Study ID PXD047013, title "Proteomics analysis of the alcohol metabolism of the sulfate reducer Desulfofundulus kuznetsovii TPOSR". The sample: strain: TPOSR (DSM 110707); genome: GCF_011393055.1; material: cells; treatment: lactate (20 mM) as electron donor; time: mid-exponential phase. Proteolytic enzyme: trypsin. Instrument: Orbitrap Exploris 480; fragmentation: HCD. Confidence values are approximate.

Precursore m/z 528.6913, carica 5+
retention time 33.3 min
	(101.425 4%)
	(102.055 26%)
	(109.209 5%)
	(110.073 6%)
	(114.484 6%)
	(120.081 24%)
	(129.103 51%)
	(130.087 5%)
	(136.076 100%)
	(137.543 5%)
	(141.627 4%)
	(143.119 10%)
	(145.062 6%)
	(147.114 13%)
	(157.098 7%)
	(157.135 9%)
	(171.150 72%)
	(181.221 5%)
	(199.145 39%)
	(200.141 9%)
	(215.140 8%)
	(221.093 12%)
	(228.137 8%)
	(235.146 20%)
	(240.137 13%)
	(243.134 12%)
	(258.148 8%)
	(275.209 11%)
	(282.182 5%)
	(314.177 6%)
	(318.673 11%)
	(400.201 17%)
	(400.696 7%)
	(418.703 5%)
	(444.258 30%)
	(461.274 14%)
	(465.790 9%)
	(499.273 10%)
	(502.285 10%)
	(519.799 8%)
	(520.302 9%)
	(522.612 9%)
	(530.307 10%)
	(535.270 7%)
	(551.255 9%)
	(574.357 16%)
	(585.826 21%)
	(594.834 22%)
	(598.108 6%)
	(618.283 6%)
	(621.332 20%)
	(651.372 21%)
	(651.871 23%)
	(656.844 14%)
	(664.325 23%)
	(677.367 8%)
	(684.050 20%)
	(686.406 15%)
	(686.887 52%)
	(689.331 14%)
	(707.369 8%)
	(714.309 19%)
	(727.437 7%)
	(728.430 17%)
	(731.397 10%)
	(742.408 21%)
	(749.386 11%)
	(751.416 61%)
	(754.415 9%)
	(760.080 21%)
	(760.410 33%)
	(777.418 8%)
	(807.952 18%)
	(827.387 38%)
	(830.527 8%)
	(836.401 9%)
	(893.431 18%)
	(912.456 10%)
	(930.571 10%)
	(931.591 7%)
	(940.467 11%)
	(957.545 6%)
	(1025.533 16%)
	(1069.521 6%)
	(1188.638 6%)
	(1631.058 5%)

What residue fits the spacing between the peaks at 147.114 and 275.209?
Here the gap is 128.095, a match for lysine (K) with its residue mass of 128.095.

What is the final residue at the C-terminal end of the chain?
Lysine, symbol K.

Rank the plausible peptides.
VVYPMHGAGIIEAIEEKEVLGEKK
ID confidence: high

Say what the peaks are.
Y immonium = 136.076; a2 = 171.150; y13^2+ = 751.416; y12^2+ = 686.887; y1-18 = 129.103; b2 = 199.145; y21^3+ M+1 = 760.410; E immonium = 102.055; y11^2+ M+1 = 651.871; y10^2+ = 594.834; y21^3+ = 760.080; y11^2+ = 651.372; y10-18^2+ = 585.826; y13-18^2+ = 742.408; y19^3+ = 684.050; y14^2+ = 807.952; b10 = 1025.533; y5 = 574.357; y4 = 461.274; internal EK-18 = 240.137; y1 = 147.114; internal IE = 243.134; y2 = 275.209; b9 = 912.456; y8 = 930.571; y9^2+ = 530.307; y8^2+ = 465.790; internal EK = 258.148; internal IE-28 = 215.140; H immonium = 110.073; y10 = 1188.638; y1-17 = 130.087